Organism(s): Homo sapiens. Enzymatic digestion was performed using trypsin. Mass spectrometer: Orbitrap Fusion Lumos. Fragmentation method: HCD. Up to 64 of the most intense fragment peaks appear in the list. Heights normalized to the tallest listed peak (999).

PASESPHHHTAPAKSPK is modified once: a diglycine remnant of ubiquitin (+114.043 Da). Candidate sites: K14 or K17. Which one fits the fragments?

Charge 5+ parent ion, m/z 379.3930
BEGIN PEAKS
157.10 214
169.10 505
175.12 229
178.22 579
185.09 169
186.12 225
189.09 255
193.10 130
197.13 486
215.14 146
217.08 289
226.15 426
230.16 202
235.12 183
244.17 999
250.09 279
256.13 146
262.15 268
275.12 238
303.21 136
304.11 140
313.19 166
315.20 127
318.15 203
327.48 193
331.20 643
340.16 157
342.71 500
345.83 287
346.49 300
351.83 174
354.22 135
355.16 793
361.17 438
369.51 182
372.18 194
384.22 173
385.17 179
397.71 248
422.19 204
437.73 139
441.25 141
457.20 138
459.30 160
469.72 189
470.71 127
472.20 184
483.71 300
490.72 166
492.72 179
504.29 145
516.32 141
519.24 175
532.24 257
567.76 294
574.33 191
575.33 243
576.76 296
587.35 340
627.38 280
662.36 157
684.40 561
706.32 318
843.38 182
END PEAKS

K14 is the site: PASESPHHHTAPAK[GG]SPK. y2+ at 244.17 and y3+ at 331.20 will fit K14 but will not fit K17.

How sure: 0.99
Labelled peaks: y3-H2O++ = 157.10 | b2+ = 169.10 | y2-H2O+ = 226.15 | y2+ = 244.17 | b3+ = 256.13 | internal-SES = 304.11 | y3-H2O+ = 313.19 | b9+++ = 327.48 | y3+ = 331.20 | b10+++ = 361.17 | internal-PHH = 372.18 | b4+ = 385.17 | b8++ = 422.19 | b5+ = 472.20 | b9++ = 490.72 | b10-H2O++ = 532.24 | b11-H2O++ = 567.76 | b11++ = 576.76 | b7+ = 706.32 | b8+ = 843.38